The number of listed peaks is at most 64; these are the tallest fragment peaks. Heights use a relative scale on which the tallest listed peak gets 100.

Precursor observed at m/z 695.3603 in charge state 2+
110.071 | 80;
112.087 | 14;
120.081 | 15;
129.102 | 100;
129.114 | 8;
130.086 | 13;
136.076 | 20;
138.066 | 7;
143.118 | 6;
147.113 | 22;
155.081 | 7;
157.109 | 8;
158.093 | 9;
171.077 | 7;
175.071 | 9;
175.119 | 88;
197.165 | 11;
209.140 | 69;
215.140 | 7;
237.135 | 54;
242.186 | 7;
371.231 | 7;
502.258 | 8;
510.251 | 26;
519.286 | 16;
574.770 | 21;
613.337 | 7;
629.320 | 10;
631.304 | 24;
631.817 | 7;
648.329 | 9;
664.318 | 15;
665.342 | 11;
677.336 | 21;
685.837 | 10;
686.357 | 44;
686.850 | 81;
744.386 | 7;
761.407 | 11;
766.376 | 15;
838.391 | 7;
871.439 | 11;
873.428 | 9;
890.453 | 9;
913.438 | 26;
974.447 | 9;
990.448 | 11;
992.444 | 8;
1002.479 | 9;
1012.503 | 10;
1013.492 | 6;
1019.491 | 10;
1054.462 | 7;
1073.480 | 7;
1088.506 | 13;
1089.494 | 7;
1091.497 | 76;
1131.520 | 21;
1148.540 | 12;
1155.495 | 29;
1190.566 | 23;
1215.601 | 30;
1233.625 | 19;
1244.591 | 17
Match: KLEEELEGMRR 99%
PTMs: none | Molecular formula: C57H100N18O20S | Backbone bonds with an ion: 8 of 10 | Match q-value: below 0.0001 | Species: Homo sapiens
Identified fragments: 112.087 (imm. R-NH3), 129.114 (imm. R), 157.109 (y1-H2O), 158.093 (y1-NH3), 175.119 (y1), 242.186 (b2), 371.231 (b3), 502.258 (y4-NH3), 510.251 (y8^2), 519.286 (y4), 574.770 (y9^2), 629.320 (b5), 631.304 (y10^2), 648.329 (y5), 686.357 (prec-H2O^2), 686.850 (prec-NH3^2), 744.386 (y6-NH3), 761.407 (y6), 871.439 (b7), 873.428 (y7-NH3), 890.453 (y7), 1002.479 (y8-NH3), 1019.491 (y8), 1131.520 (y9-NH3), 1148.540 (y9), 1215.601 (b10), 1244.591 (y10-NH3)

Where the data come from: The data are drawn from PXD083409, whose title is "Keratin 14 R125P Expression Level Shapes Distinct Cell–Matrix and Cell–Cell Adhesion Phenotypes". Sample organism: Homo sapiens. The sample: material: integrin adhesion complexes from keratinocytes; time: 72 h culture; extract: DTBP-crosslinked integrin adhesion complex isolation, in-gel trypsin digestion. The digest was prepared with trypsin. Run on Q Exactive HF.